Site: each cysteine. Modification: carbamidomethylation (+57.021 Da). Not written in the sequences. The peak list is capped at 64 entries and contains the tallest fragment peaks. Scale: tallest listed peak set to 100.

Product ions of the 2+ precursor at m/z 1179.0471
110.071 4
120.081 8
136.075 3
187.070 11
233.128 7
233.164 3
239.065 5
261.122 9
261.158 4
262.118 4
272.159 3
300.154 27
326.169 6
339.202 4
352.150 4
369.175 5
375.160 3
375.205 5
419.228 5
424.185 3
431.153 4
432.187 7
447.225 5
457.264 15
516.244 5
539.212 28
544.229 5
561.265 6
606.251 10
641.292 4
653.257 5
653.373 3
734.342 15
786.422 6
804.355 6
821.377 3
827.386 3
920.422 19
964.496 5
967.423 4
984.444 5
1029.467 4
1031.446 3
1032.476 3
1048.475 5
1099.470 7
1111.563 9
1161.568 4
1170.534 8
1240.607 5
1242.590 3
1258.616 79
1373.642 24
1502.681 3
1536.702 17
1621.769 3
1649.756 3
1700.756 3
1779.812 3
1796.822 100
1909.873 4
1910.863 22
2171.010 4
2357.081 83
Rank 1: GELFNPYYDPLQWKSSHFE
Confidence: 99%
Mods: none; Intensity explained: 85%; Bond coverage: 13 of 18; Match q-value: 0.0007; Taxon: Homo sapiens; Residues the ladder does not order: G1-E2, P6-Y7, H17-E19
Fragment annotation: 110.071: immonium H, 120.081: immonium F, 136.075: immonium Y, 187.070: b2, 233.128: internal PY-28, 233.164: internal LF-28, 261.122: internal PY, 261.158: internal LF, 262.118: internal FN, 272.159: a3, 300.154: b3, 326.169: internal DPL, 339.202: internal PLQ, 419.228: a4, 424.185: internal PYY, 432.187: y3, 447.225: b4, 539.212: internal PYYD, 561.265: b5, 606.251: y5, 641.292: b6-17, 653.373: internal PLQWK, 734.342: y6, 804.355: b7-17, 821.377: b7, 920.422: y7, 967.423: b8-17, 984.444: b8, 1029.467: y16^2, 1031.446: y8-17, 1048.475: y8, 1099.470: b9, 1161.568: y9, 1170.534: prec-17^2, 1240.607: y10-18, 1258.616: y10, 1373.642: y11, 1536.702: y12, 1779.812: y14-17, 1796.822: y14, 1910.863: y15, 2171.010: y17, 2357.081: prec

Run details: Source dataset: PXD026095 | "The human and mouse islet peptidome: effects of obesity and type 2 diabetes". Species in the dataset: Homo sapiens and Mus musculus. The peptides were analyzed without enzymatic digestion. The instrument in this experiment was Q Exactive.